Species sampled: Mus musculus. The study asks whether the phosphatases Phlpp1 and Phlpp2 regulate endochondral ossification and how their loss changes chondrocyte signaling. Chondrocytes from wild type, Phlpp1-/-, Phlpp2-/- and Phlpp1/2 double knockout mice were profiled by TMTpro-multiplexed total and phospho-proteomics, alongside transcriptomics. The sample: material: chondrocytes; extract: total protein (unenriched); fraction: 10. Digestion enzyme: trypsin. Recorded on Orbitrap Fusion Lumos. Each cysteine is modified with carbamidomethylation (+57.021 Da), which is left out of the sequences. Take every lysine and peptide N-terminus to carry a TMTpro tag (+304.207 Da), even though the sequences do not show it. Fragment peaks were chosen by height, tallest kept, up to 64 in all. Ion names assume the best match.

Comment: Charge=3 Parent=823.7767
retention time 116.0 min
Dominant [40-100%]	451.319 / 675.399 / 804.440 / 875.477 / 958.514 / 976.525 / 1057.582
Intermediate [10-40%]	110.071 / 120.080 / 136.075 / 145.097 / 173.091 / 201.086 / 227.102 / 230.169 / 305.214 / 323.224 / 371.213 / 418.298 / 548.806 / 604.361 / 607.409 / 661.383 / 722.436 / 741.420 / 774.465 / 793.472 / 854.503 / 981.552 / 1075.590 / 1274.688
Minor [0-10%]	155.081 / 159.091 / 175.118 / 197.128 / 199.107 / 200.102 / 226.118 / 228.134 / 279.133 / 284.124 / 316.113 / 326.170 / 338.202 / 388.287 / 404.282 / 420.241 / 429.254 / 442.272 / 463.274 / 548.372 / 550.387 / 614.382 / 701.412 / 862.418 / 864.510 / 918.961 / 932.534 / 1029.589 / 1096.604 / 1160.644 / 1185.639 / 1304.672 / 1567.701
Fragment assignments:
- 145.097: int. AT-CO
- 155.081: int. AT-H2O
- 173.091: int. AT
- 200.102: int. QA
- 201.086: int. AE
- 228.134: int. VQ
- 305.214: tag ion
- 420.241: b1
- 451.319: y1
- 550.387: y2
- 604.361: b3
- 607.409: y3
- 675.399: b4
- 722.436: y4
- 793.472: y5
- 804.440: b5
- 864.510: y6
- 875.477: b6
- 958.514: b7-H2O
- 976.525: b7
- 1057.582: b8-H2O
- 1075.590: b8
- 1185.639: b9-H2O
- 1274.688: b10
Shortlist:
* DALAEATVQAAEMAADGVK (99%)
Molecular formula: C93[13C]14H179N23[15N]4O36S
Monoisotopic mass: 2468.3078 Da
Cleavages seen: 14 of 18
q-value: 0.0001
Order not fixed by the main ion series: A2-L3, Q9-A10, A11-M13